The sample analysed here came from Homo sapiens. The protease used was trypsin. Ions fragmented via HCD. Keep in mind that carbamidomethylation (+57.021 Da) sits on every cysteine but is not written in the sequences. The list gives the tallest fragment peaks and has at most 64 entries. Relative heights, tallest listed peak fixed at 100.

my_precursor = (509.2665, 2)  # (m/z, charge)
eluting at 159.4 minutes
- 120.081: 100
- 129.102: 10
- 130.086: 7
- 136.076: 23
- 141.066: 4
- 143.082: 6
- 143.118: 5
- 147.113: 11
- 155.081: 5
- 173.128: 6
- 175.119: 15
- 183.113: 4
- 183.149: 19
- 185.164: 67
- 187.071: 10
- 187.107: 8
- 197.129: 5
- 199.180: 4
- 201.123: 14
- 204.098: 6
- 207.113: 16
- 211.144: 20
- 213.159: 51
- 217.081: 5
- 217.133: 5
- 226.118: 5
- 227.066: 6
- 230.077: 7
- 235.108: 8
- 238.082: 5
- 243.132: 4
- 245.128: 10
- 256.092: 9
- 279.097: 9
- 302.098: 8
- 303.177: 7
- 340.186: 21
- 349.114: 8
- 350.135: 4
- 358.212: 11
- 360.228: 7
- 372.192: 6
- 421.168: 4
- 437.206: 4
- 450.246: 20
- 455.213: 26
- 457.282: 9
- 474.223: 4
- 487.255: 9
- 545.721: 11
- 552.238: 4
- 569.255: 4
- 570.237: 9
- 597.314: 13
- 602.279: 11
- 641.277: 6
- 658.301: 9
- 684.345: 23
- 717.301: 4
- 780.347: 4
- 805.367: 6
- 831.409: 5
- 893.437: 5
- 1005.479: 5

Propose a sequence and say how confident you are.
LVFPLEDNA
Estimated confidence: firm, 99%

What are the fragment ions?
120.081 imm F
185.164 a2
213.159 b2
455.213 internal PLED
340.186 internal PLE
358.212 internal FPL
187.071 y2-NH3
658.301 y6
457.282 b4
487.255 internal FPLE
302.098 y3-NH3
360.228 b3
805.367 y7
641.277 y6-NH3
204.098 y2
569.255 internal PLEDN

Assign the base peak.
m/z 120.081 corresponds to imm F, i.e. the immonium ion of phenylalanine.

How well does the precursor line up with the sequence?
From the calculated m/z, 509.2662, an error of +0.6 ppm follows.

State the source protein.
Sodium/hydrogen exchanger 7 (SLC9A7, Q96T83), residues 717 to 725.